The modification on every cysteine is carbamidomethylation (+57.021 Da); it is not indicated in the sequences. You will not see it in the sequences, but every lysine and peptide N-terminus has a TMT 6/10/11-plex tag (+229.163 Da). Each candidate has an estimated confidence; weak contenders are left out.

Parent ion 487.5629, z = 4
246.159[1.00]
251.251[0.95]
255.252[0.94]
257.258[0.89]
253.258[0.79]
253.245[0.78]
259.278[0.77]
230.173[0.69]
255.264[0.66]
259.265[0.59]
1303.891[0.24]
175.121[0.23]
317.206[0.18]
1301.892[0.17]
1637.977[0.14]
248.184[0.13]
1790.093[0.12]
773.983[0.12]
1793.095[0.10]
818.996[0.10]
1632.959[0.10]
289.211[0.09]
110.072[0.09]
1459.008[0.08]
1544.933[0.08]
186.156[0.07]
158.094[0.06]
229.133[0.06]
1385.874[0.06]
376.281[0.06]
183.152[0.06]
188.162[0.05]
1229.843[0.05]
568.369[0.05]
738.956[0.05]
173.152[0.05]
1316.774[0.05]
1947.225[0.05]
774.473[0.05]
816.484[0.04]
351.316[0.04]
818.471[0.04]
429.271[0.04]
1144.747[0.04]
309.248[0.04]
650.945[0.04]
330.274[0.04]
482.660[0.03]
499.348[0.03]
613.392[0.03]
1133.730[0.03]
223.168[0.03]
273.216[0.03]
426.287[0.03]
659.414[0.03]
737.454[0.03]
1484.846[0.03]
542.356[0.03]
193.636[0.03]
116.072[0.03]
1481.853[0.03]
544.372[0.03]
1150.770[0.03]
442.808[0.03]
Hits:
  SPIKTMKIDAR: probable
Molecular formula: C78[13C]12H158N19[15N]3O22S
Precursor error: +13.8 ppm
Matched intensity: 15%
Stretches of unproven order: P2-K4, T5-D9
Labelled peaks:
246.159[1.00] "y2"
251.251[0.95] "none"
255.252[0.94] "none"
257.258[0.89] "none"
253.258[0.79] "none"
253.245[0.78] "none"
259.278[0.77] "none"
230.173[0.69] "none"
255.264[0.66] "none"
259.265[0.59] "none"
1303.891[0.24] "none"
175.121[0.23] "y1"
317.206[0.18] "b1"
1301.892[0.17] "none"
1637.977[0.14] "none"
248.184[0.13] "none"
1790.093[0.12] "none"
773.983[0.12] "none"
1793.095[0.10] "none"
818.996[0.10] "none"
1632.959[0.10] "none"
289.211[0.09] "a1"
110.072[0.09] "none"
1459.008[0.08] "none"
1544.933[0.08] "none"
186.156[0.07] "none"
158.094[0.06] "y1-NH3"
229.133[0.06] "y2-NH3"
1385.874[0.06] "none"
376.281[0.06] "none"
183.152[0.06] "none"
188.162[0.05] "none"
1229.843[0.05] "none"
568.369[0.05] "none"
738.956[0.05] "none"
173.152[0.05] "none"
1316.774[0.05] "none"
1947.225[0.05] "none"
774.473[0.05] "none"
816.484[0.04] "none"
351.316[0.04] "none"
818.471[0.04] "none"
429.271[0.04] "none"
1144.747[0.04] "none"
309.248[0.04] "none"
650.945[0.04] "none"
330.274[0.04] "none"
482.660[0.03] "none"
499.348[0.03] "a3"
613.392[0.03] "none"
1133.730[0.03] "none"
223.168[0.03] "none"
273.216[0.03] "none"
426.287[0.03] "none"
659.414[0.03] "none"
737.454[0.03] "none"
1484.846[0.03] "none"
542.356[0.03] "none"
193.636[0.03] "none"
116.072[0.03] "none"
1481.853[0.03] "none"
544.372[0.03] "none"
1150.770[0.03] "none"
442.808[0.03] "b4(2+)"

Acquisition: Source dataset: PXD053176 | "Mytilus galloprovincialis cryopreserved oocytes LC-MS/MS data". Species: Mytilus galloprovincialis. Digestion of the proteins employed trypsin. Which instrument? LTQ Orbitrap Elite.